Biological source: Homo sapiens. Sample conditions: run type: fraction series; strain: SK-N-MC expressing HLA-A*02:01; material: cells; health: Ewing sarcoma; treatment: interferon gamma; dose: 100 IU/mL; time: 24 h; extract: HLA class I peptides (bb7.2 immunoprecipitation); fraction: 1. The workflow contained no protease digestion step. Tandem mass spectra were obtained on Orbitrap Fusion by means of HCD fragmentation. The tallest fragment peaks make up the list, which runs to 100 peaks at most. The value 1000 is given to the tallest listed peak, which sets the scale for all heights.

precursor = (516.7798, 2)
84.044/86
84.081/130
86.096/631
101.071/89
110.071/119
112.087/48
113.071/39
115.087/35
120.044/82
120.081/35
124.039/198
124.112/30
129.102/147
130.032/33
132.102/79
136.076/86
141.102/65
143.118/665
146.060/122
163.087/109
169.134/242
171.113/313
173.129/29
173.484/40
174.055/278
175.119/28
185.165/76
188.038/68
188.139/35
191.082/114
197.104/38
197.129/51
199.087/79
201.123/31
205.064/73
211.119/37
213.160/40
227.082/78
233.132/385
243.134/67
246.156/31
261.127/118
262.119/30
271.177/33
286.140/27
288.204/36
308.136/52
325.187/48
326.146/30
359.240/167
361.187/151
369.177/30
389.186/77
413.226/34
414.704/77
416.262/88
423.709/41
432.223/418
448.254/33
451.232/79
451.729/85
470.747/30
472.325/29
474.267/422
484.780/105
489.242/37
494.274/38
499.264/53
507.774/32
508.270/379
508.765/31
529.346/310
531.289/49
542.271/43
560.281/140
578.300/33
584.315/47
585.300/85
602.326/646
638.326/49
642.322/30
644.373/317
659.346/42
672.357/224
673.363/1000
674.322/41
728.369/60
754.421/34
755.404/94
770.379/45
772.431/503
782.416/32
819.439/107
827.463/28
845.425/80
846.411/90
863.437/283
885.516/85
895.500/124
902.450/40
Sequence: M[Oxidation]LQDGIARL
Est. probability: 99%
Monoisotopic mass: 1031.5434 Da
Error: +1.6 ppm
Share of listed intensity explained: 32%
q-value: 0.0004
From protein: Ribosomal oxygenase 1 (RIOX1, Q9H6W3)
Protein positions: 550-558
Protein's organism: Homo sapiens
Interpreted peaks: 84.044 = immonium Q-NH3, 86.096 = immonium L/I, 101.071 = immonium Q, 112.087 = immonium R-NH3, 132.102 = y1, 197.129 = b2-CH4SO, 233.132 = a2, 261.127 = b2, 271.177 = y2-NH3, 286.140 = internal DGI, 288.204 = y2, 325.187 = b3-CH4SO, 359.240 = y3, 361.187 = a3, 389.186 = b3, 451.232 = b8 2+, 472.325 = y4, 484.780 = prec-CH4SO 2+, 507.774 = prec-H2O 2+, 508.270 = prec-NH3 2+, 529.346 = y5, 644.373 = y6, 674.322 = b6, 754.421 = y7-H2O, 755.404 = y7-NH3, 772.431 = y7, 885.516 = y8